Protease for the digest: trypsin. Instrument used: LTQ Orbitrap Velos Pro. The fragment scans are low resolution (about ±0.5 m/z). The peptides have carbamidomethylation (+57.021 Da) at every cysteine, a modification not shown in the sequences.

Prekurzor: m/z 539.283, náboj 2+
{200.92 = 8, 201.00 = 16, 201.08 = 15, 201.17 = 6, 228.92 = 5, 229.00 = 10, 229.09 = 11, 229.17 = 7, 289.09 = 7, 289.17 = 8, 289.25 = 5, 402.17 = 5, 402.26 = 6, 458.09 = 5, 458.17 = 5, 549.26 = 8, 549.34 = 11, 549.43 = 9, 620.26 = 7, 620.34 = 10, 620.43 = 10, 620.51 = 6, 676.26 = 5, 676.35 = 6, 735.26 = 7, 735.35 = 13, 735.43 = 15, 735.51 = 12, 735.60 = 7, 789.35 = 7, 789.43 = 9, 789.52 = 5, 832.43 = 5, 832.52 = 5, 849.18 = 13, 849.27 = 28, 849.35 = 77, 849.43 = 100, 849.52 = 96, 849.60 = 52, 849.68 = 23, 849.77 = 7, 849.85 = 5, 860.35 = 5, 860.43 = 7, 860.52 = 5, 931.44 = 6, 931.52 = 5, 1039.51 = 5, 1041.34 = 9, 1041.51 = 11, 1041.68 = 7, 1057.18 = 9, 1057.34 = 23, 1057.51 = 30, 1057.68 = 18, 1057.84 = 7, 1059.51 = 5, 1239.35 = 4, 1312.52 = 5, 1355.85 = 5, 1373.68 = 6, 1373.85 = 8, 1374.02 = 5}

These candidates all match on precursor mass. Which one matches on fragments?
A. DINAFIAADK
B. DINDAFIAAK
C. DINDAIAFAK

Answer: B
The b and y ions that match come to 4 for A, 12 for B and 8 for C.

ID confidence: 99%
Assignments: 201.00 -> a2 or y2-NH3, 229.09 -> b2, 289.17 -> y3, 402.26 -> y4, 458.09 -> b4, 549.34 -> y5, 620.34 -> y6, 676.35 -> b6, 735.43 -> y7, 789.43 -> b7, 849.43 -> y8, 860.43 -> b8, 931.44 -> b9